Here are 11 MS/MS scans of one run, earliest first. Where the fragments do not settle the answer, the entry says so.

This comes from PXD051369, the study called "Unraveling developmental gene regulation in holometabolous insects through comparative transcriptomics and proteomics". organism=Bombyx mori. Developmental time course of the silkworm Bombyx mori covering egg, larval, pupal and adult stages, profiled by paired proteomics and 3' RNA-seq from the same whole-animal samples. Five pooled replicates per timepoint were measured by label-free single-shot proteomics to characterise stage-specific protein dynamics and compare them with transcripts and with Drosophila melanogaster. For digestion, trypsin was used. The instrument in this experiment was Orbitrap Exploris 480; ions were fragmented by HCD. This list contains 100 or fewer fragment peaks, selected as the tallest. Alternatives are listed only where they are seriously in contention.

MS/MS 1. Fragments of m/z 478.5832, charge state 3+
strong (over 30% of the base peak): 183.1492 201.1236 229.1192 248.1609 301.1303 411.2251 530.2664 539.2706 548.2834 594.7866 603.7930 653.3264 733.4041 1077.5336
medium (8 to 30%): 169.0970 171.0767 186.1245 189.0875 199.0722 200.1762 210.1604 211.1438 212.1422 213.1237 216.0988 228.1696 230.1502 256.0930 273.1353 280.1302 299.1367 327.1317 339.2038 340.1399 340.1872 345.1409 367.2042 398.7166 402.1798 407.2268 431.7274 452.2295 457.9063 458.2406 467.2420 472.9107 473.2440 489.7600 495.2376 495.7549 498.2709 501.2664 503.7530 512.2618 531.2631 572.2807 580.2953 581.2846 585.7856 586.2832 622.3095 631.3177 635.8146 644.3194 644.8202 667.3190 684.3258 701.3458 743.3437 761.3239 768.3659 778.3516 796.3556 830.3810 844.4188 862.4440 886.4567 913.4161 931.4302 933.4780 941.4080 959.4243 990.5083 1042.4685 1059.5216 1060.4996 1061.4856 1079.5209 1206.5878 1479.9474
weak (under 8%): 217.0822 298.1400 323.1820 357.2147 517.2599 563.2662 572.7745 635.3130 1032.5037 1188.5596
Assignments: y2 = 248.1609 | y3 = 411.2251 | y4 = 548.2834 | y5 = 733.4041 | y5^2+ = 367.2042 | y6 = 862.4440 | y6^2+ = 431.7274 | y7 = 933.4780 | y7^2+ = 467.2420 | y8 = 990.5083 | y8^2+ = 495.7549 | y9 = 1077.5336 | y9^2+ = 539.2706 | y10 = 1206.5878 | y10^2+ = 603.7930 | y11^2+ = 653.3264 | b2 = 228.1696 | b3 = 357.2147 | b5 = 501.2664 | b7 = 701.3458 | b8 = 886.4567 | b9^2+ = 512.2618 | b11^2+ = 644.3194 | y2-H2O = 230.1502 | y4-H2O = 530.2664 | y4-NH3 = 531.2631 | y7-H2O^2+ = 458.2406 | y9-H2O = 1059.5216 | y9-NH3 = 1060.4996 | y10-H2O = 1188.5596 | y10-H2O^2+ = 594.7866 | y11-NH3^2+ = 644.8202 | b2-H2O = 210.1604 | b2-NH3 = 211.1438 | b3-H2O = 339.2038 | b3-NH3 = 340.1872 | b7-NH3 = 684.3258 | b9-NH3^2+ = 503.7530 | b11-H2O^2+ = 635.3130 | b11-NH3^2+ = 635.8146 | a2 = 200.1762 | precursor-NH3^3+ = 472.9107 | internal-ES-CO = 189.0875 | internal-ES-H2O = 199.0722 | internal-VE-CO = 201.1236 | internal-SGA = 216.0988 | internal-ES = 217.0822 | internal-VE = 229.1192 | internal-HY-CO = 273.1353 | internal-HY = 301.1303 | internal-K[Carbamidomethyl]H = 323.1820 | internal-ESGA = 345.1409 | internal-HYT = 402.1798 | internal-EK[Carbamidomethyl]H = 452.2295 | precursor-NH3^3+ isotope = 473.2440
Sequence: KVESGAEK[Carbamidomethyl]HYTK
Chance of being right: 90%
PTMs: carbamidomethylation on K8
Molecular formula: C62H100N18O21
Backbone bonds with an ion: 11 of 11
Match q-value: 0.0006
Observed mass: 1432.728 Da

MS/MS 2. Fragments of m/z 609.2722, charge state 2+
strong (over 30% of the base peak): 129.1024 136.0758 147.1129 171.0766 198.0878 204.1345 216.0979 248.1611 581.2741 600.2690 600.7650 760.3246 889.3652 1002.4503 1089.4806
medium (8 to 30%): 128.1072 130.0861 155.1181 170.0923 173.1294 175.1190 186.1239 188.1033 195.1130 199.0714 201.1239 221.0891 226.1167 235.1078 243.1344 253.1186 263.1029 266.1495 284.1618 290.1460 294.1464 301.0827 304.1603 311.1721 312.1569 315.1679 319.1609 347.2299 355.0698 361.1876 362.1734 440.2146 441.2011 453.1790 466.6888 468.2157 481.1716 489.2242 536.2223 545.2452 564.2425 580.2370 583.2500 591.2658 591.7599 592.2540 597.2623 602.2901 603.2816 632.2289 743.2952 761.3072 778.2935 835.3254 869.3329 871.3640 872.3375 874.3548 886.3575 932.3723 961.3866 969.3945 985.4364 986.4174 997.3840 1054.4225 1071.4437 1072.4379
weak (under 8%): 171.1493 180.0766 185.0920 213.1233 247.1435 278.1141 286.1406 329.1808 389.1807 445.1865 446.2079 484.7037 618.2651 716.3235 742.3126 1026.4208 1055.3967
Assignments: y1 = 147.1129 | y2 = 204.1345 | y5 = 597.2623 | y6 = 760.3246 | y7 = 889.3652 | y7^2+ = 445.1865 | y8 = 1002.4503 | y9 = 1089.4806 | y9^2+ = 545.2452 | b2 = 216.0979 | b3 = 329.1808 | b7 = 886.3575 | b9 = 1071.4437 | y1-H2O = 129.1024 | y1-NH3 = 130.0861 | y2-H2O = 186.1239 | y3-NH3 = 315.1679 | y5-NH3 = 580.2370 | y6-H2O = 742.3126 | y6-NH3 = 743.2952 | y7-H2O = 871.3640 | y7-NH3 = 872.3375 | b2-H2O = 198.0878 | b2-NH3 = 199.0714 | b3-H2O = 311.1721 | b3-NH3 = 312.1569 | b4-H2O = 440.2146 | b4-NH3 = 441.2011 | b5-H2O = 603.2816 | b7-NH3 = 869.3329 | b8-NH3 = 997.3840 | a2 = 188.1033 | precursor-H2O^2+ = 600.2690 | precursor-NH3^2+ = 600.7650 | internal-SL-CO = 173.1294 | internal-SL = 201.1239 | internal-LE = 243.1344 | Imm-Y = 136.0758 | b9 isotope = 1072.4379
Sequence: QSLEYENQGK plus a sodium ion in place of a proton (+21.982 Da), site not determined
Chance of being right: 90%
Observed mass: 1216.530 Da

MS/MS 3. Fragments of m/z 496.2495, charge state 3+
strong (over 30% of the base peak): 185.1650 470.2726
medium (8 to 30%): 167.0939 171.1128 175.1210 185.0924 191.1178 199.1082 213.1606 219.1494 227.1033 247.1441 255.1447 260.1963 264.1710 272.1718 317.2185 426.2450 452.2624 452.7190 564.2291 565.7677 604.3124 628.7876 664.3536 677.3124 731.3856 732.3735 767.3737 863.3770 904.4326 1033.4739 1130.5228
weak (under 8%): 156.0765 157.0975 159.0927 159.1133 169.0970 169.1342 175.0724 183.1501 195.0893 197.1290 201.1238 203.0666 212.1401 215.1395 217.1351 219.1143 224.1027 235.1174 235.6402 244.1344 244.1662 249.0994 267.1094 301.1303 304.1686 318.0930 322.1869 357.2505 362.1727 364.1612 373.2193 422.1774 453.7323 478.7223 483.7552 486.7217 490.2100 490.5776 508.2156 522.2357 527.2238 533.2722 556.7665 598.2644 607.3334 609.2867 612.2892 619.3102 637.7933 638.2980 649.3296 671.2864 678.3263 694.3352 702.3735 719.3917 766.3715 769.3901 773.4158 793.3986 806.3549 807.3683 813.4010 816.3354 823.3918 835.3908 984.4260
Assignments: y1 = 175.1210 | y2 = 272.1718 | y3 = 373.2193 | y4 = 470.2726 | y4^2+ = 235.6402 | y5 = 607.3334 | y5^2+ = 304.1686 | y6 = 664.3536 | y7 = 793.3986 | y10 = 1130.5228 | y10^2+ = 565.7677 | b6 = 694.3352 | b7 = 823.3918 | y2-NH3 = 255.1447 | y4-H2O = 452.2624 | y10-H2O^2+ = 556.7665 | b5-NH3 = 564.2291 | b6-NH3 = 677.3124 | b7-NH3 = 806.3549 | b8-NH3 = 863.3770 | precursor-NH3^3+ = 490.5776
Sequence: KLDSDLEGHPTPR and a sodium ion in place of a proton (+21.982 Da), position not fixed by the fragments
Chance of being right: 90%
Protein match: transketolase (692848, Q2F645)
Protein's organism: Bombyx mori
Observed mass: 1485.727 Da

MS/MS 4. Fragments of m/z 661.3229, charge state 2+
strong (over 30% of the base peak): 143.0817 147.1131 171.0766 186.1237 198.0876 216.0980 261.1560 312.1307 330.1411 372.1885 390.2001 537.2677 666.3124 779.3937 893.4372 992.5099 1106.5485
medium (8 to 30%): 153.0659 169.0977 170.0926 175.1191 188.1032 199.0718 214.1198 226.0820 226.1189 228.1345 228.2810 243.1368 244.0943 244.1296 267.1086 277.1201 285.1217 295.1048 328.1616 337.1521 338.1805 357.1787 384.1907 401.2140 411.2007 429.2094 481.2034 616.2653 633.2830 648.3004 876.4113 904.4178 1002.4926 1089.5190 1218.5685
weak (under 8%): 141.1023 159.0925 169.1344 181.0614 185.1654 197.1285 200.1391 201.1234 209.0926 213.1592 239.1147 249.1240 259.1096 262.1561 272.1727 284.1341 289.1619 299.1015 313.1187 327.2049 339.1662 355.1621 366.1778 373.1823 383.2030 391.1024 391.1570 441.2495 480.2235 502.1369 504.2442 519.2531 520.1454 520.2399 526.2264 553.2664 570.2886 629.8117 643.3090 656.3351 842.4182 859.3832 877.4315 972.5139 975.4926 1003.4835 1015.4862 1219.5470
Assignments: y1 = 147.1131 | y2 = 261.1560 | y3 = 390.2001 | y4 = 537.2677 | y5 = 666.3124 | y6 = 779.3937 | y7 = 893.4372 | y8 = 992.5099 | y9 = 1106.5485 | b2 = 216.0980 | b3 = 330.1411 | b4 = 429.2094 | b6 = 656.3351 | y2-NH3 = 244.1296 | y3-H2O = 372.1885 | y4-H2O = 519.2531 | y4-NH3 = 520.2399 | y5-H2O = 648.3004 | y7-NH3 = 876.4113 | y9-NH3 = 1089.5190 | b2-H2O = 198.0876 | b3-H2O = 312.1307 | b4-H2O = 411.2007 | b5-NH3 = 526.2264 | a2 = 188.1032 | a4 = 401.2140 | internal-NV-CO = 186.1237 | internal-NL-CO = 200.1391 | internal-NV = 214.1198 | internal-EN-H2O = 226.0820 | internal-NL = 228.1345 | internal-EN = 244.0943 | internal-EF-CO = 249.1240 | internal-EF-H2O = 259.1096 | internal-EF = 277.1201 | internal-VNL = 327.2049 | internal-NVN = 328.1616 | internal-NLE-H2O = 339.1662 | internal-NLE = 357.1787 | internal-NVNL = 441.2495 | internal-NLEF = 504.2442
Sequence: [Carbamidomethyl]-GTNVNLEFENK
Chance of being right: 75%
Alternatives: anything else (prob. 25%)
Observed mass: 1320.631 Da

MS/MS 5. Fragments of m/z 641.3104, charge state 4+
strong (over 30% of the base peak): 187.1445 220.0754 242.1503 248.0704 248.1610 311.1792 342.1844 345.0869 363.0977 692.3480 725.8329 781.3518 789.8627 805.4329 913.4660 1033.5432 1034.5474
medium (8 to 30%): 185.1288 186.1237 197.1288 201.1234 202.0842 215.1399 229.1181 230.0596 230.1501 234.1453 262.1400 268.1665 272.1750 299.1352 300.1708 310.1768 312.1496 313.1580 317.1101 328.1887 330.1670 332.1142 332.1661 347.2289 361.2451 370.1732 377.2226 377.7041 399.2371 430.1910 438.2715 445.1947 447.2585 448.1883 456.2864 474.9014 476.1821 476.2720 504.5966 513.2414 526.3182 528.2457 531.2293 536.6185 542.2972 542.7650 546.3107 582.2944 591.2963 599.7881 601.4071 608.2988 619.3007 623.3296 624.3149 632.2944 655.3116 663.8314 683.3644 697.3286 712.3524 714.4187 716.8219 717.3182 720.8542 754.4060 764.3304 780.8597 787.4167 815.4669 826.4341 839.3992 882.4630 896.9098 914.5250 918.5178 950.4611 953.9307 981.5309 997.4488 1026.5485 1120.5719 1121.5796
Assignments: y2 = 262.1400 | y4 = 447.2585 | y6 = 619.3007 | y9 = 950.4611 | y11^2+ = 582.2944 | y13^2+ = 697.3286 | y14^2+ = 725.8329 | y15^2+ = 789.8627 | y16^2+ = 839.3992 | y17^2+ = 896.9098 | y18^2+ = 953.9307 | y19^2+ = 997.4488 | b3 = 242.1503 | b5 = 456.2864 | y14-H2O^2+ = 716.8219 | y14-NH3^2+ = 717.3182 | y15-H2O^2+ = 780.8597 | y15-NH3^2+ = 781.3518 | b5-H2O = 438.2715
Sequence: GLALTLSNDVQGDDGRPAYGDGKDK
Chance of being right: 90%
PTMs: none
Molecular formula: C107H172N32O41
Backbone bonds with an ion: 14 of 24
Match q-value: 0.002
Observed mass: 2561.212 Da

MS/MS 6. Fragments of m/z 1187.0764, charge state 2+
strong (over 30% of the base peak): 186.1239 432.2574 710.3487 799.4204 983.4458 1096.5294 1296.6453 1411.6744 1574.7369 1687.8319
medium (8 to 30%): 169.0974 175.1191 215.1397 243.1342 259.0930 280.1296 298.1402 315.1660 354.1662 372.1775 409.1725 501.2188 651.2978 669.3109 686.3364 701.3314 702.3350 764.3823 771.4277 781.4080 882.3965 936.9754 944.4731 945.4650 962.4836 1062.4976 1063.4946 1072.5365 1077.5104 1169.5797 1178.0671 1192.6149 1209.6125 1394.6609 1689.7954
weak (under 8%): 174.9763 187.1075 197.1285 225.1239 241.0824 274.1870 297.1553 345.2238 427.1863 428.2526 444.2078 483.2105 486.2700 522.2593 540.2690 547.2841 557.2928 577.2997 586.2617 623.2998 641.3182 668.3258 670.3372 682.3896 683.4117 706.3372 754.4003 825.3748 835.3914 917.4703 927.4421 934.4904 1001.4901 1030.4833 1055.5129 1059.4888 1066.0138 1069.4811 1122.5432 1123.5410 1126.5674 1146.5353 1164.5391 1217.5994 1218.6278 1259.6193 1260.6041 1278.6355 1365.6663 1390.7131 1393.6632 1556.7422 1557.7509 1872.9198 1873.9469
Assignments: y1 = 175.1191 | y2 = 274.1870 | y3 = 345.2238 | y4 = 432.2574 | y5 = 547.2841 | y6 = 710.3487 | y7 = 825.3748 | y8 = 882.3965 | y9 = 983.4458 | y10 = 1096.5294 | y11 = 1209.6125 | y12 = 1296.6453 | y16 = 1872.9198 | y16^2+ = 936.9754 | y17^2+ = 1001.4901 | y18^2+ = 1066.0138 | b2 = 243.1342 | b3 = 372.1775 | b4 = 501.2188 | b8 = 1077.5104 | b9 = 1164.5391 | b11 = 1390.7131 | y12-H2O = 1278.6355 | y13-NH3 = 1393.6632 | b2-H2O = 225.1239 | b3-H2O = 354.1662 | b4-H2O = 483.2105 | b5-H2O = 669.3109 | b7-H2O = 945.4650 | b9-H2O = 1146.5353 | b10-H2O = 1259.6193 | b10-NH3 = 1260.6041 | a2 = 215.1397 | precursor-H2O^2+ = 1178.0671 | internal-NSI-H2O = 297.1553 | internal-NSI = 315.1660 | internal-NSIL = 428.2526 | internal-K[Carboxymethyl]LYN = 577.2997 | y13-NH3 isotope = 1394.6609
Sequence: ELEEK[Carboxymethyl]LYNSILTGDYDSAVR
Chance of being right: 75%
Alternatives: anything else (prob. 25%)
Observed mass: 2372.138 Da

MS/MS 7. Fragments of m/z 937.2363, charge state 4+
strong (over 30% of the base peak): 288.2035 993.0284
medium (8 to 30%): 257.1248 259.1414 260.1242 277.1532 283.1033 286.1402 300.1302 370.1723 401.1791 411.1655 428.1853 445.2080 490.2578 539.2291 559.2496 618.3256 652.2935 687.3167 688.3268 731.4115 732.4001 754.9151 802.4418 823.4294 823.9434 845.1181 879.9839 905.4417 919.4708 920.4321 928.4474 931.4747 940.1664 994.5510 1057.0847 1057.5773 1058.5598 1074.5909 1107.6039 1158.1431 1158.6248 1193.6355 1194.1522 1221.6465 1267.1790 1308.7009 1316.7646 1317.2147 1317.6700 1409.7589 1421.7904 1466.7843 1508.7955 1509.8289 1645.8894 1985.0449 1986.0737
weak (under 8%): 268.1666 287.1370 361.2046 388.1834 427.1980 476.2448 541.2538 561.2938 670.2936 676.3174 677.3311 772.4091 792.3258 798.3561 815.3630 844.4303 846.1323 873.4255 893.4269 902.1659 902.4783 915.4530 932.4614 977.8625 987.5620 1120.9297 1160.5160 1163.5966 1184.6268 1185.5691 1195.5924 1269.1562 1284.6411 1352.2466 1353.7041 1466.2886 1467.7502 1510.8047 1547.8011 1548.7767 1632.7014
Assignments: y2 = 288.2035 | y4 = 490.2578 | y5 = 618.3256 | y6 = 731.4115 | y7 = 802.4418 | y13 = 1509.8289 | y14^2+ = 823.9434 | y17 = 1986.0737 | y18^2+ = 1057.5773 | y20^2+ = 1158.6248 | y21^2+ = 1194.1522 | y23^2+ = 1317.2147 | y24^3+ = 902.1659 | y25^2+ = 1409.7589 | y25^3+ = 940.1664 | y26^2+ = 1466.2886 | y26^3+ = 977.8625 | b3 = 260.1242 | b4 = 388.1834 | b5 = 445.2080 | b6 = 559.2496 | b7 = 687.3167 | b8 = 815.3630 | b9 = 928.4474 | y9-NH3 = 1058.5598 | y23-NH3^2+ = 1308.7009 | b4-H2O = 370.1723 | b5-H2O = 427.1980 | b5-NH3 = 428.1853 | b7-NH3 = 670.2936 | b8-NH3 = 798.3561 | b12-NH3 = 1195.5924 | internal-TQG = 287.1370 | internal-QGN = 300.1302 | internal-TQGN = 401.1791 | y26^2+ isotope = 1466.7843
Sequence: SATQGNQQINAVFATTKPEIHSLSFSK[Carboxymethyl]ALQSDLR
Chance of being right: 70%
Alternatives: anything else (prob. 30%)
Observed mass: 3744.916 Da

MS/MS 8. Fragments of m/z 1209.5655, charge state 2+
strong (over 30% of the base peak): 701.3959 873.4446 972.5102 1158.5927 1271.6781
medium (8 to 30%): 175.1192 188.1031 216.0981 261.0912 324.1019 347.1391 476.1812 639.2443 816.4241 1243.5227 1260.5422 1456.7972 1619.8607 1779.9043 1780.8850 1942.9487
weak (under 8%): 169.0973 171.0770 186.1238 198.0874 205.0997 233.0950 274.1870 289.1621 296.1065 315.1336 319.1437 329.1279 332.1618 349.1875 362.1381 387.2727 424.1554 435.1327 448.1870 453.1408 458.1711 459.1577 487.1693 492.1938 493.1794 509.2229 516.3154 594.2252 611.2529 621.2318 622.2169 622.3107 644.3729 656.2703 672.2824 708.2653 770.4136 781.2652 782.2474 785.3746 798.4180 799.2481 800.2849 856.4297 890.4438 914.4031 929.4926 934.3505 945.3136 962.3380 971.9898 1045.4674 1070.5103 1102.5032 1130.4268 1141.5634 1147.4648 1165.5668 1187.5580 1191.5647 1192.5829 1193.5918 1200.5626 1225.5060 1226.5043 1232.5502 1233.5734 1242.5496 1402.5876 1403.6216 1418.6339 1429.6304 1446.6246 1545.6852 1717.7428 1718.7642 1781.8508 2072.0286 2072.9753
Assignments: -
Sequence: unassigned
Observed mass: 2417.116 Da

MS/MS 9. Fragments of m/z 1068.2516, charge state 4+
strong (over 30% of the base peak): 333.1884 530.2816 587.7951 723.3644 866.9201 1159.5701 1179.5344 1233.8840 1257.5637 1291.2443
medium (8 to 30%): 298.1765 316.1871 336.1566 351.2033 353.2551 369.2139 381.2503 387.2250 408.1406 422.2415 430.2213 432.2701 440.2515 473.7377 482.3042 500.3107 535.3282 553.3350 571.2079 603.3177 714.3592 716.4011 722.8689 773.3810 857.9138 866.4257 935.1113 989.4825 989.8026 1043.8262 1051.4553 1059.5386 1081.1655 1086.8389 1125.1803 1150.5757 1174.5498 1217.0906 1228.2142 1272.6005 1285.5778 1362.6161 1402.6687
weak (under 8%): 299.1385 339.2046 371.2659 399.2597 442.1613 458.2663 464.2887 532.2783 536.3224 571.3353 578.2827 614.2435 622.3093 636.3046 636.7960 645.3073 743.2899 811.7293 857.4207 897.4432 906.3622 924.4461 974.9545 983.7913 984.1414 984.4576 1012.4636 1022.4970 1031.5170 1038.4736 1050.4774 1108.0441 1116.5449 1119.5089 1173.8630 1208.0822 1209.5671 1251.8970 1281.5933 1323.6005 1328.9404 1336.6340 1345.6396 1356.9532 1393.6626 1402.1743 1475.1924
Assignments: y3 = 432.2701 | y7^2+ = 430.2213 | y8^2+ = 473.7377 | y9 = 1059.5386 | y9^2+ = 530.2816 | y10^2+ = 587.7951 | y11^2+ = 645.3073 | y12^2+ = 723.3644 | y15^2+ = 866.9201 | y15^3+ = 578.2827 | y17^2+ = 974.9545 | y20^2+ = 1116.5449 | y22^2+ = 1217.0906 | y22^3+ = 811.7293 | y25^2+ = 1402.1743 | y25^3+ = 935.1113 | y26^3+ = 989.4825 | y27^3+ = 1043.8262 | y28^3+ = 1086.8389 | y29^3+ = 1125.1803 | y30^3+ = 1179.5344 | y31^3+ = 1233.8840 | y32^3+ = 1257.5637 | y33^3+ = 1291.2443 | y34^3+ = 1328.9404 | y35^3+ = 1362.6161 | b4 = 399.2597 | b5 = 500.3107 | b6 = 571.3353 | y11-NH3 = 1272.6005 | y11-H2O^2+ = 636.3046 | y11-NH3^2+ = 636.7960 | y12-H2O^2+ = 714.3592 | y15-H2O^2+ = 857.9138 | y18-H2O^2+ = 1022.4970 | y20-NH3^2+ = 1108.0441 | y22-H2O^2+ = 1208.0822 | y24-NH3^2+ = 1336.6340 | y25-NH3^2+ = 1393.6626 | y26-NH3^2+ = 1475.1924 | b4-H2O = 381.2503 | b5-H2O = 482.3042 | b6-H2O = 553.3350 | b7-H2O = 716.4011 | a4 = 371.2659 | internal-LSP = 298.1765 | internal-TIT = 316.1871 | internal-TAY = 336.1566 | internal-TITA = 387.2250 | internal-YDE = 408.1406 | internal-YYD = 442.1613 | internal-YYDE = 571.2079 | y25^2+ isotope = 1402.6687
Sequence: ALTITAYYDEYYNQQNSGILTDATDRN[Deamidated]DLSPNSETRR
Chance of being right: 90%
PTMs: deamidation on N27
Molecular formula: C181H277N51O69
Backbone bonds with an ion: 22 of 36
Observed mass: 4268.977 Da

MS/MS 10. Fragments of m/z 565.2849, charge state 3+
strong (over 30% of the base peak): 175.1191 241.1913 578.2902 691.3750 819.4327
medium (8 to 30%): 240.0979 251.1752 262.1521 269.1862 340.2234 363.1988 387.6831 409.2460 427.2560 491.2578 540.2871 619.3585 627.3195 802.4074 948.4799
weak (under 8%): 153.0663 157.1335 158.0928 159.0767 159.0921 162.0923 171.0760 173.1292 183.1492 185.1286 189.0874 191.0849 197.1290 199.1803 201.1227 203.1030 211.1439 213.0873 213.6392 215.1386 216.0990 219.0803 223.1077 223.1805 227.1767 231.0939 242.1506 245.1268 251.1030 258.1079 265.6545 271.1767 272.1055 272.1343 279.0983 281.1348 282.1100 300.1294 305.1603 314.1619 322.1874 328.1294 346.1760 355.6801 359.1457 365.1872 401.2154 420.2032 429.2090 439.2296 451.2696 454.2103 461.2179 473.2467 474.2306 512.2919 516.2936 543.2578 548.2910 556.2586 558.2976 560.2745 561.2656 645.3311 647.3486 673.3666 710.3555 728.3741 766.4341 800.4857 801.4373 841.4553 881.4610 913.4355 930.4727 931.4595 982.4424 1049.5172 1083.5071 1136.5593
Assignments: y1 = 175.1191 | y2 = 262.1521 | y3 = 363.1988 | y4 = 491.2578 | y5 = 578.2902 | y6 = 691.3750 | y7 = 819.4327 | y8 = 948.4799 | y9 = 1049.5172 | y10 = 1136.5593 | b2 = 269.1862 | b3 = 340.2234 | b4 = 427.2560 | b5 = 558.2976 | b6 = 645.3311 | y1-NH3 = 158.0928 | y2-NH3 = 245.1268 | y3-NH3 = 346.1760 | y4-H2O = 473.2467 | y4-NH3 = 474.2306 | y5-H2O = 560.2745 | y5-NH3 = 561.2656 | y5-NH3^2+ = 281.1348 | y6-H2O = 673.3666 | y7-NH3 = 802.4074 | y7-H2O^2+ = 401.2154 | y8-H2O = 930.4727 | b2-H2O = 251.1752 | b4-H2O = 409.2460 | b5-H2O = 540.2871 | b6-H2O = 627.3195 | a2 = 241.1913 | internal-IA-CO = 157.1335 | internal-AS = 159.0767 | internal-ST-H2O = 171.0760 | internal-LS-CO = 173.1292 | internal-IA = 185.1286 | internal-ST = 189.0874 | internal-SM-CO = 191.0849 | internal-LS = 201.1227 | internal-SQ = 216.0990 | internal-SM = 219.0803 | internal-EQ-H2O = 240.0979 | internal-QL = 242.1506 | internal-EQ = 258.1079
Sequence: [Acetyl]-LIASMSTEQLSQTSR
Chance of being right: 90%
PTMs: acetylation on the N-terminus
Molecular formula: C69H120N20O27S
Backbone bonds with an ion: 13 of 14
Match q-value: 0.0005
Observed mass: 1692.833 Da

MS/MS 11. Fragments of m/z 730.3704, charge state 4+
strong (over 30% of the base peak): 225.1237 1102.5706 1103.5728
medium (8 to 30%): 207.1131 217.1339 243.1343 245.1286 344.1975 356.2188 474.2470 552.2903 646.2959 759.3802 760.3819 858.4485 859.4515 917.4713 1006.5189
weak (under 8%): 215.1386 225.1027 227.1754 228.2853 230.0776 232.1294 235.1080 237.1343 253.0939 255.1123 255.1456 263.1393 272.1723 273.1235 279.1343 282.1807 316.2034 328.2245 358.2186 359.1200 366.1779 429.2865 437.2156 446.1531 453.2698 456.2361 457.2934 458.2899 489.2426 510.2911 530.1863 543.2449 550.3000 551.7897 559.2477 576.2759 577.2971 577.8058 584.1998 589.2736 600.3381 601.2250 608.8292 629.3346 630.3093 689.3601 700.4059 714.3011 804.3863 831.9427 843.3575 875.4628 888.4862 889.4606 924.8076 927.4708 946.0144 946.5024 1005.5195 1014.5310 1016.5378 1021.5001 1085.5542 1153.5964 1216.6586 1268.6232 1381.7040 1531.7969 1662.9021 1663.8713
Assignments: y4 = 489.2426 | y4^2+ = 245.1286 | y5 = 576.2759 | y6 = 689.3601 | y7 = 804.3863 | y8 = 917.4713 | y9 = 1016.5378 | y10 = 1153.5964 | y10^2+ = 577.2971 | y11 = 1268.6232 | y12 = 1381.7040 | y15 = 1662.9021 | y15^2+ = 831.9427 | y16^2+ = 888.4862 | y18^2+ = 1014.5310 | b2 = 235.1080 | y5-NH3 = 559.2477 | y18-H2O^2+ = 1005.5195 | b14-H2O^2+ = 760.3819 | a2 = 207.1131 | internal-LPA = 282.1807 | internal-LHD = 366.1779 | internal-ALHD = 437.2156 | internal-PAIID = 510.2911
Sequence: FSN[Deamidated]DEIALHDLPAIIDHVLDISGQER
Chance of being right: 70%
Alternatives: FSNDEIALHDLPAIIDHVLDISGQER as its M+1 isotope (prob. 20%)
The extra dalton could be deamidation or an isotope peak.
Protein match: Egg-specific protein (693022, Q17219)
Protein's organism: Bombyx mori
Observed mass: 2917.452 Da